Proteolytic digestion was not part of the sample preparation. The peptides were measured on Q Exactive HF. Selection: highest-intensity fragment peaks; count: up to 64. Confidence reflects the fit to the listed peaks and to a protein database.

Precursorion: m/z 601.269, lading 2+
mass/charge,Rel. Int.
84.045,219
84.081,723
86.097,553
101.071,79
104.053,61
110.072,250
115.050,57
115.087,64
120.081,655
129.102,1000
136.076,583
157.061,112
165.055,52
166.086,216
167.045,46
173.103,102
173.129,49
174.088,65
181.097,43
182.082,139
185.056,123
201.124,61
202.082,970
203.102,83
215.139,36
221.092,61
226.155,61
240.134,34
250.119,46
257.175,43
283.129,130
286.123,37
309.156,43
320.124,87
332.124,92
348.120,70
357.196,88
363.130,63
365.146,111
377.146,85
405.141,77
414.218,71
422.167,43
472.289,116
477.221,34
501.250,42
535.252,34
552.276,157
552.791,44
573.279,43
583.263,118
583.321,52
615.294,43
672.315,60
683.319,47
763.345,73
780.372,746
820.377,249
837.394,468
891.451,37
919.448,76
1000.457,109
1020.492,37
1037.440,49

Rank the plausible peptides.
SNYGPMKSGNF (0.99)

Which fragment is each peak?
[(166.086, "y1 +F"), (552.276, "y5"), (683.319, "y6 +M"), (780.372, "y7 +P"), (837.394, "y8 +G"), (1000.457, "y9 +Y"), (202.082, "b2 +SN"), (365.146, "b3 +Y"), (422.167, "b4 +G"), (320.124, "y3-NH3"), (535.252, "y5-NH3"), (763.345, "y7-NH3"), (185.056, "b2-NH3"), (348.120, "b3-NH3"), (405.141, "b4-NH3"), (174.088, "a2"), (221.092, "int. YG"), (286.123, "int. GPM"), (357.196, "int. PMK"), (414.218, "int. GPMK"), (501.250, "int. PMKSG"), (615.294, "int. PMKSGN"), (84.081, "immonium K-NH3"), (104.053, "immonium M"), (120.081, "immonium F"), (136.076, "immonium Y")]

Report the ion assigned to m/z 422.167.
The peak at m/z 422.167 is assigned to b4, which represents the first 4 residues (SNYG), charge 1+.

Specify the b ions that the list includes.
b2, b3 and b4.

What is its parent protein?
Heterogeneous nuclear ribonucleoproteins A2/B1 (HNRNPA2B1, P22626, Homo sapiens), residues 311 to 321.

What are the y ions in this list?
y1, y5, y6, y7, y8 and y9.